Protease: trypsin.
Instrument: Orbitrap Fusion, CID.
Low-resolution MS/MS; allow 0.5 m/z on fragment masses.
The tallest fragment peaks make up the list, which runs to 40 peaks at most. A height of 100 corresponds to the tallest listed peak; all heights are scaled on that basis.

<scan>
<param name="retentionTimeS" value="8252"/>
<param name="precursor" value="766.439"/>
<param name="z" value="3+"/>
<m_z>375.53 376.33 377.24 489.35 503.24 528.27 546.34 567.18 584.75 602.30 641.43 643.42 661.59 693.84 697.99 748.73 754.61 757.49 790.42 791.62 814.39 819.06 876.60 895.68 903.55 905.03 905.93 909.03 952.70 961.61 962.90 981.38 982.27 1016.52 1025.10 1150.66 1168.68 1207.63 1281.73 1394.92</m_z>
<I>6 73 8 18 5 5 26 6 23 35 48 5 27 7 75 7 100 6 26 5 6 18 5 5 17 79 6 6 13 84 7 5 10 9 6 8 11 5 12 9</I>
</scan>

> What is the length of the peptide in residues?
The peptide has 18 residues.

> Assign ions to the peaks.
y1 +K[TMT6plex] at 376.33 | y3 +GL at 546.34 | y4 +D at 661.59 | y5 +E at 790.42 | y6 +I at 903.55 | y7 +I at 1016.52 | y11++ at 693.84 | b4 at 602.30 | b6 +PD at 814.39 | b8 +PA at 982.27 | b10 +GE at 1168.68 | b10++ at 584.75 | b11 +I at 1281.73 | b11++ at 641.43 | b12 +I at 1394.92 | b12++ at 697.99 | b13++ +I at 754.61 | b14++ +E at 819.06 | b15++ +D at 876.60 | b17++ +GL at 961.61 | y3-H2O at 528.27 | y4-H2O at 643.42 | b10-H2O at 1150.66 | b17-H2O++ at 952.70 | y2 or b3 at 489.35 | y15++ or b16++ at 905.03 | y1 M+1 at 377.24

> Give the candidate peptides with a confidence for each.
[TMT6plex]-GTTIPDPAGEIIIEDGLK[TMT6plex] (99%)